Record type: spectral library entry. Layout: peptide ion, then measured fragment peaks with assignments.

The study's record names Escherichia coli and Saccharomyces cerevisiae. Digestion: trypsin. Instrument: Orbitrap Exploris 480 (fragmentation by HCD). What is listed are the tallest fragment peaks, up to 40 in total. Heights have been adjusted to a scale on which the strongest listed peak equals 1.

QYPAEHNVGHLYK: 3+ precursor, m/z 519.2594
```text
129.102 / 0.14 "y1-H2O"
130.086 / 0.07 "y1-NH3"
133.043 / 0.08
136.076 / 1.00 "immonium Y"
147.113 / 0.14 "y1"
193.097 / 0.21
204.134 / 0.06
219.112 / 0.05
233.091 / 0.08
244.166 / 0.08
246.123 / 0.14
247.106 / 0.32
251.103 / 0.13
264.135 / 0.16 "a2"
274.118 / 0.08 "b2-H2O"
279.097 / 0.08
310.176 / 0.13 "y2"
364.164 / 0.10
407.700 / 0.06
421.701 / 0.09
422.209 / 0.09
422.554 / 0.07
495.790 / 0.13
511.229 / 0.07
544.259 / 0.05
558.256 / 0.05 "b10-H2O++"
579.975 / 0.06
584.302 / 0.07 "y10++"
598.263 / 0.10
612.311 / 0.14
617.345 / 0.07 "y5"
617.987 / 0.15
618.323 / 0.19
632.824 / 0.17 "y11++"
693.250 / 0.05
716.401 / 0.04 "y6"
758.295 / 0.16
830.451 / 0.08 "y7"
842.399 / 0.05
873.322 / 0.21
```
Certainty: 99%